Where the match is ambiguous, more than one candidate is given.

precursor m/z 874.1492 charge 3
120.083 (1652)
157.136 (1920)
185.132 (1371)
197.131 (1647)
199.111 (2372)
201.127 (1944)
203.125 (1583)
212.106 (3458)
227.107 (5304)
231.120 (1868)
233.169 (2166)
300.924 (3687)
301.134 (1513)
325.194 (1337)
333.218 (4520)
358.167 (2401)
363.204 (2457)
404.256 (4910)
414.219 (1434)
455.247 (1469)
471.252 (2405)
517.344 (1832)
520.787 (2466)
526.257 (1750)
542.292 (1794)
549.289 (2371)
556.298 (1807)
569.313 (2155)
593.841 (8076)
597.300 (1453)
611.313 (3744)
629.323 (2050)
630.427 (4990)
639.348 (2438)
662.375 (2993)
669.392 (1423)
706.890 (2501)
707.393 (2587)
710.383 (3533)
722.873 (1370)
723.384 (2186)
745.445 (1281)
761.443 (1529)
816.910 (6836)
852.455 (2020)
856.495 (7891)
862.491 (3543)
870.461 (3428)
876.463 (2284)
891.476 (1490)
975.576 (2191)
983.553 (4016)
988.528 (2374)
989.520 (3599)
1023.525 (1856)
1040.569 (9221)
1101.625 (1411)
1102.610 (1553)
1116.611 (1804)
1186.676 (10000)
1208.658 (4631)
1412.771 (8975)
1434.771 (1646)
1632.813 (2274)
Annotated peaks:
363.204 y(3) +STR
549.289 y(4) +W
662.375 y(5) +L
761.443 y(6) +V
862.491 y(7) +T
975.576 y(8) +L
1186.676 y(10) +PN
593.841 y(10)++
1412.771 y(12) +PE
706.890 y(12)++
455.247 b(3) +[Carbamidomethyl]-FLH
556.298 b(4) +T
870.461 b(7) +LSN
983.553 b(8) +L
1040.569 b(9) +G
520.787 b(9)++
569.313 b(10)++ +P
1208.658 b(11) +A
852.455 b(7)-H2O
325.194 int. PNL
120.083 immonium F
707.393 y(12)++ isotope
Leading candidate: [Carbamidomethyl]-FLHTLSNLGPAPEPNLTVLWSTR
How sure: 40%
Not ruled out: another sequence or form (confidence 60%)
Measured neutral mass: 2619.426 Da

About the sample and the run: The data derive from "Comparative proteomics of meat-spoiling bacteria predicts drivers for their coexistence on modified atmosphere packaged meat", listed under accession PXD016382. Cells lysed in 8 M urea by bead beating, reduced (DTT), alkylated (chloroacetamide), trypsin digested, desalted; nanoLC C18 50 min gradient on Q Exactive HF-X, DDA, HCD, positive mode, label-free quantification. Sample details: material: bacterial cells; medium: meat simulation medium; time: exponential growth phase. For digestion, trypsin was used. The measurements used Q Exactive HF-X as the mass spectrometer and HCD for fragmentation.